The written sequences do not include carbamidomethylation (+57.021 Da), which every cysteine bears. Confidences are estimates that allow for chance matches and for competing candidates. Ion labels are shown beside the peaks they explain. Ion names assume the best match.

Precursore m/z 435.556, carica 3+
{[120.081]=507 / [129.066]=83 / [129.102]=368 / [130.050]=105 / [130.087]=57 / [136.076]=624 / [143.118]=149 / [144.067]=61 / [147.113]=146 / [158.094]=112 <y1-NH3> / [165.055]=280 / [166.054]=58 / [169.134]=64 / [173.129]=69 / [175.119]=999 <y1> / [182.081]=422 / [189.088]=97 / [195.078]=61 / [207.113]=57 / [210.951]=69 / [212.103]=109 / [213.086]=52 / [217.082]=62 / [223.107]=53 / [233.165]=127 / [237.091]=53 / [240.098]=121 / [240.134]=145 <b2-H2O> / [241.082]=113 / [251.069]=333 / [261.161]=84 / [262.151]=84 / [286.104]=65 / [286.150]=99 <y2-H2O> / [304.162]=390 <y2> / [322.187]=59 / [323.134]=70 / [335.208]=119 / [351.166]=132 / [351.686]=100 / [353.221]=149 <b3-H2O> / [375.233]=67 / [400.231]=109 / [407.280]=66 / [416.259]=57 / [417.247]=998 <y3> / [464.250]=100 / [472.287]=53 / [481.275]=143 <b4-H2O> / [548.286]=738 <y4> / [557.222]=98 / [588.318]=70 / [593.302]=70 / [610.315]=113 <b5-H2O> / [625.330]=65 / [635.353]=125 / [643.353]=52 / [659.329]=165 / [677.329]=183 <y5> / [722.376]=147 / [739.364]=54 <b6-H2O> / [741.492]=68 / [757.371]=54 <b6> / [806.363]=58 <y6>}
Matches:
1) EKLQEEMLQ[Deamidated]R | 0.99
Modified residues: deamidation on Q9 | Chemical formula: C54H93N15O20S | Calculated mass: 1303.6442 Da | Explained intensity: 40% | Taxon: Homo sapiens | Order not fixed by the main ion series: E1-Q4

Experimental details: This one is from Homo sapiens. The study compares the glomerular proteome of two forms of C3 glomerulopathy, dense deposit disease and C3 glomerulonephritis, to explain why deposits appear dense only in dense deposit disease. Glomeruli were laser-microdissected from kidney biopsies of patient cases and controls and analysed by label-free LC-MS/MS. Protein digestion was performed with trypsin.